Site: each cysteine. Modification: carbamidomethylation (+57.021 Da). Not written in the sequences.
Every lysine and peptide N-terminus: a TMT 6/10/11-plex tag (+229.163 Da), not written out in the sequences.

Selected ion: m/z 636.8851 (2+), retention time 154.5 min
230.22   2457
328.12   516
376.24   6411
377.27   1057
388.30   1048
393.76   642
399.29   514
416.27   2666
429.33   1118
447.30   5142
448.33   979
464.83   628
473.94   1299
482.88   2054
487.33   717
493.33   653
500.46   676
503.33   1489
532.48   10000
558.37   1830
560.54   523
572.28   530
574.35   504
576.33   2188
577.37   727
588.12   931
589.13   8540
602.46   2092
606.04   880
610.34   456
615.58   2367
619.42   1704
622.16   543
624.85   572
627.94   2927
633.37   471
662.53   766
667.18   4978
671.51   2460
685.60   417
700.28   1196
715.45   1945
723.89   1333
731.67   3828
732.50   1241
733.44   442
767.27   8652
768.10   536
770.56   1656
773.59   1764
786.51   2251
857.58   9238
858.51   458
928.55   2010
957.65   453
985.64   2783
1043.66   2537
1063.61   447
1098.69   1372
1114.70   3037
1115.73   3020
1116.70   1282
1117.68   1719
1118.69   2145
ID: WSVLAAAGLR
Confidence in the match: firm, 99%
Modifications: only the fixed ones | Error: +0.3 ppm | Share of listed intensity explained: 30% | Bonds covered: 8 of 9 | From protein: Leucine-rich repeat and WD repeat-containing protein 1 (LRWD1, Q9UFC0) | Protein's organism: Homo sapiens
Peak labels:
230.22   2457 ?
328.12   516 ?
376.24   6411 ?
377.27   1057 ?
388.30   1048 a1
393.76   642 ?
399.29   514 y4-NH3
416.27   2666 y4 or b1
429.33   1118 y9++
447.30   5142 ?
448.33   979 ?
464.83   628 ?
473.94   1299 ?
482.88   2054 ?
487.33   717 y5
493.33   653 ?
500.46   676 ?
503.33   1489 b2
532.48   10000 ?
558.37   1830 y6
560.54   523 ?
572.28   530 ?
574.35   504 a3
576.33   2188 ?
577.37   727 ?
588.12   931 ?
589.13   8540 ?
602.46   2092 b3
606.04   880 ?
610.34   456 ?
615.58   2367 ?
619.42   1704 ?
622.16   543 ?
624.85   572 ?
627.94   2927 precursor-H2O++
633.37   471 ?
662.53   766 ?
667.18   4978 ?
671.51   2460 y7
685.60   417 ?
700.28   1196 ?
715.45   1945 b4
723.89   1333 ?
731.67   3828 ?
732.50   1241 ?
733.44   442 ?
767.27   8652 ?
768.10   536 ?
770.56   1656 y8
773.59   1764 ?
786.51   2251 b5
857.58   9238 y9
858.51   458 y9 M+1
928.55   2010 b7
957.65   453 a8
985.64   2783 b8
1043.66   2537 ?
1063.61   447 ?
1098.69   1372 b9
1114.70   3037 ?
1115.73   3020 ?
1116.70   1282 ?
1117.68   1719 ?
1118.69   2145 ?

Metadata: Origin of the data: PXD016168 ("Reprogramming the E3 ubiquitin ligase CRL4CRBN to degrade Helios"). Source organism: Homo sapiens. Sample conditions: run type: fraction series; strain: Jurkat; material: cells; health: T-cell acute lymphoblastic leukemia cell line; time: 4 hours; tmt channels: vehicle (DMSO) x3, ALV1 1 µM, ALV2 1 µM; fraction: 8. Digestion was done with trypsin. These are CID spectra acquired on Orbitrap Fusion Lumos. Fragment tolerance: 0.5 m/z.